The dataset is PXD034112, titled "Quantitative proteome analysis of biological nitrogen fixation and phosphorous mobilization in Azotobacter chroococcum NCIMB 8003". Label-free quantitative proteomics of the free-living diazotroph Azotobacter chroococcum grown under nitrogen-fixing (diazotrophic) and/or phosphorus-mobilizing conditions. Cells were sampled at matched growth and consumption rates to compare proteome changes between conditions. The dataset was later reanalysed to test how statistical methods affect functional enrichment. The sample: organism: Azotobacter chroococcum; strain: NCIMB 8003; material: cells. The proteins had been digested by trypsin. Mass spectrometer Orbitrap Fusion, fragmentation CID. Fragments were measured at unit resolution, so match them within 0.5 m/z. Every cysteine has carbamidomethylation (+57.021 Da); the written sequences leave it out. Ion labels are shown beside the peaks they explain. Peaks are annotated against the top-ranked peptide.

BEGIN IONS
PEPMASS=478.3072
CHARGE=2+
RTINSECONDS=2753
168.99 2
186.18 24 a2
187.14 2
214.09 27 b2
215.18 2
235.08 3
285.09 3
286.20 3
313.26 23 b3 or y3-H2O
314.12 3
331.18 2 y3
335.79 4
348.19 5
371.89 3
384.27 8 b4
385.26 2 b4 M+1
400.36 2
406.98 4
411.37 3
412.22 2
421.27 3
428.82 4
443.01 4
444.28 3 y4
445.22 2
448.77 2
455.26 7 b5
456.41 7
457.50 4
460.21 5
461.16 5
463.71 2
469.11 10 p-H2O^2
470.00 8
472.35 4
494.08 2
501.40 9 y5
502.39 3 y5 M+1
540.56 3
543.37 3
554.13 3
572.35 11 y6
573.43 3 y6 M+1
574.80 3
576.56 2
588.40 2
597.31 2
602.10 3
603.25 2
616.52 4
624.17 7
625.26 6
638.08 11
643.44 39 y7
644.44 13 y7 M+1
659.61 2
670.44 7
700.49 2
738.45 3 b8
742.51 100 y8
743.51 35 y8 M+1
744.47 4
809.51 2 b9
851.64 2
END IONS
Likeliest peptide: NVVAAGLLAK
Estimated confidence: very strong, 99%
Runners-up: none in contention
Modified residues: none; Precursor error: +14.2 ppm; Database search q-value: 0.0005